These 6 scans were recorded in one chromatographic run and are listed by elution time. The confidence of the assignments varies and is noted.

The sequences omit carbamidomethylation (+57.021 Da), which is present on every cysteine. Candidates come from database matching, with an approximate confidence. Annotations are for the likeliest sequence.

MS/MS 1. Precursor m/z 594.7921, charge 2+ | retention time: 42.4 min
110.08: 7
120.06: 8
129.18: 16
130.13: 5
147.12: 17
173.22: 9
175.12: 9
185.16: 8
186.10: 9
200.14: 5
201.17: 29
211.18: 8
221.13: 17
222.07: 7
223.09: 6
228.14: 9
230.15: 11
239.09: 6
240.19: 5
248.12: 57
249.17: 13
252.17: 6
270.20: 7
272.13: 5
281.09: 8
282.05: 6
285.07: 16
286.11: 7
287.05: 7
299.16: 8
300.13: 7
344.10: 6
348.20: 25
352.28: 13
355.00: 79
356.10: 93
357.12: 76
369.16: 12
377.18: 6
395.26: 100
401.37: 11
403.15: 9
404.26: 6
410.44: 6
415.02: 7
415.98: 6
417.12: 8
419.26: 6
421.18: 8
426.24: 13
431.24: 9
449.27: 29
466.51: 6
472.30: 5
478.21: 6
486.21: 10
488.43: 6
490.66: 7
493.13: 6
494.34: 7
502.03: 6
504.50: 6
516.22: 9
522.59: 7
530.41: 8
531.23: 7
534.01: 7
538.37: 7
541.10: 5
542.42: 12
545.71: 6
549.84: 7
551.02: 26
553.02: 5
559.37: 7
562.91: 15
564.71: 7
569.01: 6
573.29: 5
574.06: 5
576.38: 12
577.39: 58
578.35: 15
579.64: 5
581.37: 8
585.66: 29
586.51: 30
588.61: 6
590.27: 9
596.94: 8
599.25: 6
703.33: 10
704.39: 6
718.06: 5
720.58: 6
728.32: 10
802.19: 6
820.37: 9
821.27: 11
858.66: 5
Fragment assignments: 175.12 (y1 +R) | 272.13 (y2 +P) | 369.16 (y3 +P) | 426.24 (y4 +G) | 703.33 (y6 +SW[+3.9949]) | 228.14 (b2 +AR) | 486.21 (b4 +EE) | 573.29 (b5 +S) | 820.37 (b7 +W[+3.9949]G) | 599.25 (y5-17) | 211.18 (b2-17) | 200.14 (a2) | 352.28 (y6(2+) or y3-17) | 585.66 (precursor-18(2+)) | 704.39 (y6+i)
Best match: AREESW[+3.9949]GPPR
ID confidence: 90%
Lower-ranked matches: none
Mass error: +1.1 ppm | Explained intensity: 11% | Source protein: Eukaryotic translation initiation factor 3 subunit A (Eif3a, P23116) | Organism: Mus musculus | Observed mass: 1187.570 Da

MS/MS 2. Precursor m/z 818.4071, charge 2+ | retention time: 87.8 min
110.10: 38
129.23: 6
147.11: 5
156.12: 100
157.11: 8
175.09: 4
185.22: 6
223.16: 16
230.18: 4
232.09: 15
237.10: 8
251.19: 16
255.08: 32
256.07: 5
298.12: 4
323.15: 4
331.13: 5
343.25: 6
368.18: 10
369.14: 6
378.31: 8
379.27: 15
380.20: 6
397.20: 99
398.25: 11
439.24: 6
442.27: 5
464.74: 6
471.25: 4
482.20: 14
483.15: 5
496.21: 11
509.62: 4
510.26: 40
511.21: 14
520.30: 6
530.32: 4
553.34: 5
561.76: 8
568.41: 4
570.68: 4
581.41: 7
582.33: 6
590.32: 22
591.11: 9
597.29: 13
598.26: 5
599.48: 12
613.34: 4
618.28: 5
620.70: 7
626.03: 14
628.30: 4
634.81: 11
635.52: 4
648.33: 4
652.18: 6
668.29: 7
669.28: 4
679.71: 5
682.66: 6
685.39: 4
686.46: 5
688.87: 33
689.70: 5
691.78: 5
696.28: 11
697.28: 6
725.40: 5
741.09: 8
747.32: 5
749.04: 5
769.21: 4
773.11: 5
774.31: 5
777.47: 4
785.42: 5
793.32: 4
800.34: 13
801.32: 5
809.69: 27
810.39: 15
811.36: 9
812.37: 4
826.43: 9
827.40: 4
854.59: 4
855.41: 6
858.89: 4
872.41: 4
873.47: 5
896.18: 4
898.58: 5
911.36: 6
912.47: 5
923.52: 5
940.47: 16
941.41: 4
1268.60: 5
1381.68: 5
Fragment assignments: 156.12 (y1 +H) | 255.08 (y2 +V) | 368.18 (y3 +L) | 439.24 (y4 +A) | 496.21 (y5 +G) | 597.29 (y6 +T) | 725.40 (y7 +Q) | 826.43 (y8 +T) | 940.47 (y9 +N) | 688.87 (y12(2+) +HIW) | 397.20 (b3 +CVH) | 510.26 (b4 +I) | 696.28 (b5 +W) | 810.39 (b6 +N) | 911.36 (b7 +T) | 599.48 (b10(2+) +QTG) | 1268.60 (b11 +A) | 634.81 (b11(2+)) | 1381.68 (b12 +L) | 237.10 (y2-18) | 923.52 (y9-17) | 379.27 (b3-18) | 793.32 (b6-17) | 232.09 (a2) | 482.20 (a4) | 668.29 (a5) | 809.69 (precursor-18(2+)) | 110.10 (imm. H) | 398.25 (b3+i) | 511.21 (b4+i) | 598.26 (y6+i) | 697.28 (b5+i) | 811.36 (b6+i) | 827.40 (y8+i) | 912.47 (b7+i) | 941.41 (y9+i)
Best match: CVHIWNTQTGALVH
ID confidence: 99%
Lower-ranked matches: none
Mass error: +0.6 ppm | Explained intensity: 62% | Source protein: F-box-like/WD repeat-containing protein TBL1XR1 (Tbl1xr1, Q8BHJ5) | Organism: Mus musculus | Observed mass: 1634.800 Da

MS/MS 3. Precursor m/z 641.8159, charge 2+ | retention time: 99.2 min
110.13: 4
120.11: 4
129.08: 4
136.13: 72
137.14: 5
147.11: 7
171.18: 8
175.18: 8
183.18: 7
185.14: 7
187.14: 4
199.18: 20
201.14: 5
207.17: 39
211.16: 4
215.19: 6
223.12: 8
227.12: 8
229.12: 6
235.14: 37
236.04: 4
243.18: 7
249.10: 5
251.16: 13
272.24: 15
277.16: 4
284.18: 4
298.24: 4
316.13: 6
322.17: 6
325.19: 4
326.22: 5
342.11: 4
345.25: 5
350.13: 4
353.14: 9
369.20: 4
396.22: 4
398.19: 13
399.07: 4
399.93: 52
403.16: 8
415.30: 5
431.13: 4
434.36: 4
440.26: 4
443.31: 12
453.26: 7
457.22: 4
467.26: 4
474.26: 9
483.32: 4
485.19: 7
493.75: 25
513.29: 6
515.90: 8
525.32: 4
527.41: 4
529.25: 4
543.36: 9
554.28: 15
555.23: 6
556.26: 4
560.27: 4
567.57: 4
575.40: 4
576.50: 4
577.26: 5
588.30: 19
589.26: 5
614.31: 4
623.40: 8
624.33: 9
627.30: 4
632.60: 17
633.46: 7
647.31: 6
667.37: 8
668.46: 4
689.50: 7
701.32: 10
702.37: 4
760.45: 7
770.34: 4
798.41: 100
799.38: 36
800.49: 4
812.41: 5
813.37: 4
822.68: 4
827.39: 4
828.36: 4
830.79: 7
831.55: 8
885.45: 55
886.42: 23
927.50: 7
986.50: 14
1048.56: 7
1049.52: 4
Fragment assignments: 175.18 (y1 +R) | 272.24 (y2 +P) | 403.16 (y3 +M) | 474.26 (y4 +A) | 588.30 (y5 +N) | 701.32 (y6 +L) | 798.41 (y7 +P) | 399.93 (y7(2+)) | 885.45 (y8 +S) | 443.31 (y8(2+)) | 1048.56 (y9 +Y) | 235.14 (b2 +YA) | 398.19 (b3 +Y) | 485.19 (b4 +S) | 515.90 (y9-18(2+)) | 467.26 (b4-18) | 207.17 (a2) | 554.28 (a5) | 667.37 (a6) | 632.60 (precursor-18(2+)) | 399.07 (b3+i) | 589.26 (y5+i) | 702.37 (y6+i) | 799.38 (y7+i) | 886.42 (y8+i) | 1049.52 (y9+i)
Best match: YAYSPLNAMPR
ID confidence: 99%
Lower-ranked matches: none
Mass error: -0.3 ppm | Explained intensity: 51% | Source protein: Histone-lysine N-methyltransferase SETD5 (Setd5, Q5XJV7) | Organism: Mus musculus | Observed mass: 1281.617 Da

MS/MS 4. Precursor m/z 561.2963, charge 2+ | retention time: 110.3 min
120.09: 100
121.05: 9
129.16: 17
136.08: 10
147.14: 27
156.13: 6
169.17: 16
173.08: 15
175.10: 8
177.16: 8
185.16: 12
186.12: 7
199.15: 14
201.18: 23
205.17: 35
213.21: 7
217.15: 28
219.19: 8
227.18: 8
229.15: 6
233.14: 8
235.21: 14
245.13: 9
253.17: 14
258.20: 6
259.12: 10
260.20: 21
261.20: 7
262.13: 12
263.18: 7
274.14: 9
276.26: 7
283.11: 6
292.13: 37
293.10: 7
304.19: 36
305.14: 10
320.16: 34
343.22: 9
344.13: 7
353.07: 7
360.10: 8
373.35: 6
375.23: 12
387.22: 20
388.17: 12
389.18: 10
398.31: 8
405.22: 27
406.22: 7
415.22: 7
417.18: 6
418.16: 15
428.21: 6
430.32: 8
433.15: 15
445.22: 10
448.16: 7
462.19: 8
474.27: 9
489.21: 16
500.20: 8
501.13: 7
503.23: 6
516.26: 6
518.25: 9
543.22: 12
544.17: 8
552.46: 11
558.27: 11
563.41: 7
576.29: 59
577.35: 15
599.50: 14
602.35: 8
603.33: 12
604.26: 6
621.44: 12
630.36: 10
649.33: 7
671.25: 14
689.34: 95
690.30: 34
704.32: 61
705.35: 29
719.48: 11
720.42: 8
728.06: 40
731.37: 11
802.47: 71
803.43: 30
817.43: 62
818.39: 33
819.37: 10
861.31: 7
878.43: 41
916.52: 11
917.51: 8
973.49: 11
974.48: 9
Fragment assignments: 147.14 (y1 +K) | 262.13 (y2 +D) | 418.16 (y4 +GV) | 489.21 (y5 +A) | 576.29 (y6 +S) | 689.34 (y7 +L) | 802.47 (y8 +I) | 173.08 (b2 +GN[+0.9840]) | 320.16 (b3 +F) | 433.15 (b4 +I) | 704.32 (b7 +LSA) | 129.16 (y1-18) | 343.22 (y3-18) | 558.27 (y6-18) | 156.13 (b2-17) | 415.22 (b4-18) | 292.13 (a3) | 405.22 (a4) | 518.25 (a5) | 245.13 (y2-17 or y5(2+)) | 552.46 (precursor-18(2+)) | 120.09 (imm. F) | 577.35 (y6+i) | 690.30 (y7+i) | 705.35 (b7+i) | 803.43 (y8+i)
Best match: GN[+0.9840]FILSAGVDK
ID confidence: 98%
Lower-ranked matches: none
Mass error: +1.4 ppm | Explained intensity: 46% | Source protein: F-box-like/WD repeat-containing protein TBL1XR1 (Tbl1xr1, Q8BHJ5) | Organism: Mus musculus | Observed mass: 1120.578 Da

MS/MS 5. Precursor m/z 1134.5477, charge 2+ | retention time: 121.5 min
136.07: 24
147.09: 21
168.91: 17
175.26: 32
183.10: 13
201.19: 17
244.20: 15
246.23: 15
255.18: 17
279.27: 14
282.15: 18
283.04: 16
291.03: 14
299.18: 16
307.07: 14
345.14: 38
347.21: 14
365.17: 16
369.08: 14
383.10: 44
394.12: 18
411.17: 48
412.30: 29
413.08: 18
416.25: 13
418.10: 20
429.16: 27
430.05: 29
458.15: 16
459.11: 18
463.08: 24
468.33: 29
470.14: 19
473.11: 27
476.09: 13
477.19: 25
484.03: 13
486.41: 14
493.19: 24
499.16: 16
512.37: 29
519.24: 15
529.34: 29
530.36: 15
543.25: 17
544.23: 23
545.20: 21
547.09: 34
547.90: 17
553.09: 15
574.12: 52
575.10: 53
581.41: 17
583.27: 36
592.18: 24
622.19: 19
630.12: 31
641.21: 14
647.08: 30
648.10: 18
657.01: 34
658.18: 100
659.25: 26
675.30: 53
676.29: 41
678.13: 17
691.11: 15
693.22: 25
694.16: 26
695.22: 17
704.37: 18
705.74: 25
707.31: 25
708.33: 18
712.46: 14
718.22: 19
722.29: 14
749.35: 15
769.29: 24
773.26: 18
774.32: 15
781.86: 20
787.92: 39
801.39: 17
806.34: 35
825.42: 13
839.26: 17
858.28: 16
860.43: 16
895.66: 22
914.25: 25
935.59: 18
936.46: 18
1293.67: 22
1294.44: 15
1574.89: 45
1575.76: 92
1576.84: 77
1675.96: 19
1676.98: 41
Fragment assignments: 175.26 (y1 +R) | 246.23 (y2 +A) | 345.14 (y3 +V) | 473.11 (y4 +Q) | 544.23 (y5 +A) | 707.31 (y6 +Y) | 806.34 (y7 +V) | 935.59 (y8 +E) | 1293.67 (y11 +TEQ) | 1574.89 (y14 +PAL) | 787.92 (y14(2+)) | 1675.96 (y15 +T) | 201.19 (b2 +EA) | 429.16 (b5 +GGN) | 592.18 (b6 +Y) | 693.22 (b7 +T) | 183.10 (b2-18) | 411.17 (b5-18) | 574.12 (b6-18) | 575.10 (b6-17) | 675.30 (b7-18) | 773.26 (b8-17) | 136.07 (imm. Y)
Best match: EAGGNYTPALTEQEVYAQVAR picked at isotope +1
ID confidence: 80%
Lower-ranked matches: EAGGNYTPALTEQ[+0.9840]EVYAQVAR (prob. 5%)
Source protein: Paired amphipathic helix protein Sin3a (Sin3a, Q60520) | Organism: Mus musculus | Observed mass: 2267.081 Da (M+1 peak)

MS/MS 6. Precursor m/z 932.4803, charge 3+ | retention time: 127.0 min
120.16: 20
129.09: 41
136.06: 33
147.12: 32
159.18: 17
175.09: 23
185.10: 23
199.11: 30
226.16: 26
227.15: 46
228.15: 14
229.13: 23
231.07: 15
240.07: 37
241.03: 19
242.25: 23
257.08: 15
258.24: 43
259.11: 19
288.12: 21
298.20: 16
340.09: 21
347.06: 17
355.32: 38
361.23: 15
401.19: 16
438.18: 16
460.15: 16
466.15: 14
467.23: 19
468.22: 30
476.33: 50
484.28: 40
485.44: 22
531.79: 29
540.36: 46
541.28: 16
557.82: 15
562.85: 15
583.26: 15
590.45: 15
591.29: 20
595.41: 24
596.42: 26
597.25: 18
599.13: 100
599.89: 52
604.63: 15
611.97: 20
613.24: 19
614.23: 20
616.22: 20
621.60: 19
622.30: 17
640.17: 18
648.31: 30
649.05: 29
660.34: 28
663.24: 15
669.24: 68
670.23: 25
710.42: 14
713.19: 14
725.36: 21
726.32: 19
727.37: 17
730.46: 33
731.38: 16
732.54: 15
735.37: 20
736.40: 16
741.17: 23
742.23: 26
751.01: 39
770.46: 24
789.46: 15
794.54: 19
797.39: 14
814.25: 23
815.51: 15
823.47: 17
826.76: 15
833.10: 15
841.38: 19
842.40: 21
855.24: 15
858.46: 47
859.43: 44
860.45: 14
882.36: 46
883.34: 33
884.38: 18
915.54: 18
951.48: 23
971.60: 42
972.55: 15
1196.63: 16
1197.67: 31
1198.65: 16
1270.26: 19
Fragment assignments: 175.09 (y1 +R) | 288.12 (y2 +L) | 401.19 (y3 +I) | 1197.67 (y10) | 649.05 (y11(2+) +V) | 730.46 (y12(2+) +Y) | 794.54 (y13(2+) +Q) | 858.46 (y14(2+) +Q) | 258.24 (b2 +EQ) | 355.32 (b3 +P) | 484.28 (b4 +E) | 669.24 (b11(2+)) | 240.07 (b2-18) | 467.23 (b4-17) | 136.06 (imm. Y) | 1198.65 (y10+i)
Best match: EQPEKEPELQQYVPQLQN[+0.9840]NTILR
ID confidence: 35%
Lower-ranked matches: EQ[+0.9840]PEKEPELQQYVPQLQNNTILR (prob. 15%); EQPEKEPELQQ[+0.9840]YVPQLQNNTILR (prob. 10%); EQPEKEPELQQYVPQLQ[+0.9840]NNTILR (prob. 10%)
Observed mass: 2794.419 Da

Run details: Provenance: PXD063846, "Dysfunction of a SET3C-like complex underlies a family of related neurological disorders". Source species: Mus musculus. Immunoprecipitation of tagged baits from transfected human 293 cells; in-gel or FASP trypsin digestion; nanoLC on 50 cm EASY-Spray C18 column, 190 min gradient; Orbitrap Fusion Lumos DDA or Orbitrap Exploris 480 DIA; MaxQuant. The enzyme used for digestion was trypsin. Peptide fragmentation: HCD. Fragment m/z values are accurate only to about 0.5.